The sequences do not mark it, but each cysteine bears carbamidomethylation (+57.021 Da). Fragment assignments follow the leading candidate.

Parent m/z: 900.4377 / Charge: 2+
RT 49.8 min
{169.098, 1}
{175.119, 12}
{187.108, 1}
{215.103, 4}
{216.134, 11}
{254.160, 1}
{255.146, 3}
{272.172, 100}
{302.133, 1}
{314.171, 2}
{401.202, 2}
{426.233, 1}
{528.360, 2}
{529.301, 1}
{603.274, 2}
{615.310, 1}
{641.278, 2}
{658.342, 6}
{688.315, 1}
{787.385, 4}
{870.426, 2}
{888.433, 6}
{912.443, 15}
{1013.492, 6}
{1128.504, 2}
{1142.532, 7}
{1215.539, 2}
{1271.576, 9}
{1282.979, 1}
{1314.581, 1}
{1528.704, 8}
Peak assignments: int(PA) at 169.098 | y1 at 175.119 | a2 at 187.108 | b2 at 215.103 | int(SK) at 216.134 | y2-H2O at 254.160 | y2-NH3 at 255.146 | y2 at 272.172 | int(DVS) at 302.133 | b3 at 314.171 | b4 at 401.202 | b5 at 529.301 | y5 at 615.310 | int(PAEDLD) at 641.278 | b6 at 658.342 | b7 at 787.385 | b8-H2O at 870.426 | b8 at 888.433 | y8 at 912.443 | y9 at 1013.492 | y10 at 1142.532 | y11 at 1271.576 | b14 at 1528.704
Best candidate: VDVSKEETPAEDLDPR
Conf.: high, 99%
Modified residues: none | Calculated mass: 1798.8585 Da | Precursor error: +1.3 ppm | Share of listed intensity explained: 94% | Measured neutral mass: 1798.861 Da | Order taken from the database: V1-D2, P9-E11, D12-D14

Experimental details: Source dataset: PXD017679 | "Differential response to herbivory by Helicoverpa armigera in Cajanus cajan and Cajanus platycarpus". The material is from Cajanus cajan. Recorded for this sample: material: leaf. The digestion used trypsin. Instrument = Q Exactive HF.